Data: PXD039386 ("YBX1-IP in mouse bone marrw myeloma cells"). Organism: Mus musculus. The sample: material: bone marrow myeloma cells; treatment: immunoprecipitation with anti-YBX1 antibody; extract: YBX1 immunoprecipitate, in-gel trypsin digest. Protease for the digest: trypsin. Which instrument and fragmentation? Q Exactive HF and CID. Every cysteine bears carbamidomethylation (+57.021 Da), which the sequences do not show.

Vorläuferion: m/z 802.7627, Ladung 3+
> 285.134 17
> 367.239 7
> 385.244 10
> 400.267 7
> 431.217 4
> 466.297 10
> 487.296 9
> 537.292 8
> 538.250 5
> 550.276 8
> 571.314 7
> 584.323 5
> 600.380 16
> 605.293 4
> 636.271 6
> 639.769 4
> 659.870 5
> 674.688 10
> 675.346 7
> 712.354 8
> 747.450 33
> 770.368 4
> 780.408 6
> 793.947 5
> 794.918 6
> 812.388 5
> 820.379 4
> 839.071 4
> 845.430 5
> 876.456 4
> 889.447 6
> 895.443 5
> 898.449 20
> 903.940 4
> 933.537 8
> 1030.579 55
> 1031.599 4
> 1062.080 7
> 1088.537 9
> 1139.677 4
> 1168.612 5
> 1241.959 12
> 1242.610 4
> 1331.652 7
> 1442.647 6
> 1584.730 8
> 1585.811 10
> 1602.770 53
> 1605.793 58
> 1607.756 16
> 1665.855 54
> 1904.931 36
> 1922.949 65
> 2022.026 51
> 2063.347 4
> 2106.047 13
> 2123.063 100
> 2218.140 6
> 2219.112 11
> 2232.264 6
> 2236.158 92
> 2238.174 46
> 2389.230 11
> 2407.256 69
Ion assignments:
367.239 b4-H2O
385.244 b4
400.267 y3
466.297 b5-H2O
487.296 y4
571.314 y9-NH3^2+
600.380 y5
636.271 internal PHDGTQ
747.450 y6
889.447 y15-NH3^2+
895.443 b16-NH3^2+
903.940 b16^2+
933.537 y7
1030.579 y8
1665.855 y14
1904.931 y16-H2O
1922.949 y16
2022.026 y17
2106.047 y18-NH3
2123.063 y18
2218.140 y19-H2O
2219.112 y19-NH3
2236.158 y19
Top candidate: AVLTVQEPHDGTQPWFISKPR
Est. probability: 0.99
Chemical formula: C110H168N30O31 | Theoretical neutral mass: 2405.2492 Da | Error: +7.1 ppm | Explained intensity: 56% | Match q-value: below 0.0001 | From protein: Myosin light chain kinase, smooth muscle (Mylk, Q6PDN3)